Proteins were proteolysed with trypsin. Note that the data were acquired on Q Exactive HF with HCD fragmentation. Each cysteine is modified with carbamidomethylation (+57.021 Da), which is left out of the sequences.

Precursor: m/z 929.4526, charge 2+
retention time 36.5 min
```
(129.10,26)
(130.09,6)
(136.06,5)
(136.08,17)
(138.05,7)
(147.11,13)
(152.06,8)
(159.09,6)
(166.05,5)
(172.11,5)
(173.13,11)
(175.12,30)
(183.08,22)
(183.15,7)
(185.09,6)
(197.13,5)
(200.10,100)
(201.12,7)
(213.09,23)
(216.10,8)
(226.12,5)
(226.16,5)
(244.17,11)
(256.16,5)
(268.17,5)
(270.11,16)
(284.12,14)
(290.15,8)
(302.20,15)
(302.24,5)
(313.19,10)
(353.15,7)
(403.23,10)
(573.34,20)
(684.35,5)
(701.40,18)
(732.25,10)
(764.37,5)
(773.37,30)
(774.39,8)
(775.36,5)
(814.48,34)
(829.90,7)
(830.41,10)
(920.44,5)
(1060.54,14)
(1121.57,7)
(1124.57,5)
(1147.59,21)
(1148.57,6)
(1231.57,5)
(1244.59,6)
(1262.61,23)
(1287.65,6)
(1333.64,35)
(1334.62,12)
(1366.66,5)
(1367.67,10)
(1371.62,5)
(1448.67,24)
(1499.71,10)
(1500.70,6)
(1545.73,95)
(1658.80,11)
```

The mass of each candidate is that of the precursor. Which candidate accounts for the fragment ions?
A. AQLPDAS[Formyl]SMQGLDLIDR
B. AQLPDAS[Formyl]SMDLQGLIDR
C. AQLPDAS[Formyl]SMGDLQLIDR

The peptide is AQLPDAS[Formyl]SMDLQGLIDR (B). Totals of matched b and y ions: 14 for A, 17 for B and 14 for C.

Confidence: 90%
Identified fragments:
a2	172.11
y1	175.12
b2-NH3	183.08
int(PD-CO)	185.09
b2	200.10
int(PD)	213.09
int(PDA)	284.12
y2	290.15
b3	313.19
y3	403.23
y5	573.34
y6-NH3	684.35
y6	701.40
y14-H2O(2+)	764.37
y14(2+)	773.37
y7	814.48
y15(2+)	829.90
y15(2+) isotope	830.41
p-H2O(2+)	920.44
y9	1060.54
y10	1147.59
y11-H2O	1244.59
y11	1262.61
y12	1333.64
y13	1448.67
y14	1545.73
y15	1658.80